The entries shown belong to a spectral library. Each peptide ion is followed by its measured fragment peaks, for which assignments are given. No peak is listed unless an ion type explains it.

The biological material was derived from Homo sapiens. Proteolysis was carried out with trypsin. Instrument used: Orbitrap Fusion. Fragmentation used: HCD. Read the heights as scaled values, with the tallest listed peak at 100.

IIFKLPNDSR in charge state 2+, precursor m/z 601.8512
84.082 ... 22 (imm K-NH3), 86.097 ... 100 (imm L/I), 120.082 ... 25 (imm F), 175.120 ... 28 (y1), 199.181 ... 36 (a2)
227.176 ... 29 (b2), 262.152 ... 34 (y2), 276.172 ... 29 (FK internal), 389.258 ... 10 (IFK internal), 415.236 ... 5 (y7(2+))
488.766 ... 15 (y8(2+)), 502.339 ... 6 (b4), 545.314 ... 6 (y9(2+)), 588.277 ... 77 (y5), 597.420 ... 6 (b5-H2O)
615.431 ... 12 (b5), 701.362 ... 40 (y6), 829.456 ... 21 (y7), 976.524 ... 44 (y8)
Assignment confidence: confident